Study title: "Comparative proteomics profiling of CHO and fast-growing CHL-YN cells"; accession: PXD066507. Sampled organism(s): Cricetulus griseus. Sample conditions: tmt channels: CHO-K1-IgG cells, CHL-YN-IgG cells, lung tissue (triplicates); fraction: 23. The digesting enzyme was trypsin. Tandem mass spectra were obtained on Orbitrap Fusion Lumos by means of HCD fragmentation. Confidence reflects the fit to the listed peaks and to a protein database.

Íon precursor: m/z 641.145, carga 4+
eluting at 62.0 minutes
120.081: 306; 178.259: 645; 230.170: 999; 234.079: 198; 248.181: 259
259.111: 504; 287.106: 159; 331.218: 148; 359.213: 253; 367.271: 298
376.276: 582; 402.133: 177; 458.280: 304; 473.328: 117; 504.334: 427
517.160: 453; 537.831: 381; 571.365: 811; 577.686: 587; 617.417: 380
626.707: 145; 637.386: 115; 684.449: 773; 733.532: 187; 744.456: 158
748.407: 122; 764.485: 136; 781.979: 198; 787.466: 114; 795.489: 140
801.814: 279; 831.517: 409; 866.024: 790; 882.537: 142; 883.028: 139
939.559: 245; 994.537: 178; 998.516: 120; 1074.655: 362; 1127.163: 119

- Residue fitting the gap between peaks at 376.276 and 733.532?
  The interval measures 357.256 and matches lysine (K) with a TMT 6/10/11-plex tag, residue mass 357.258.

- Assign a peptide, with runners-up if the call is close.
  [TMT6plex]-EVLLFPAMK[TMT6plex]PEDK[TMT6plex]K[TMT6plex]
Probability: 99%

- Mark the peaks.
  230.170 tag ion
571.365 b3
866.024 y9++
684.449 b4
577.686 y9+++
376.276 y1
831.517 b5
537.831 y5++
1074.655 y5
120.081 F immonium
458.280 b2
367.271 y2++
359.213 b1
939.559 y10++
781.979 y7++
733.532 y2
744.456 b9++
331.218 a1
626.707 y10+++

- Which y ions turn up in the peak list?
  y1, y2, y5, y7, y9 and y10.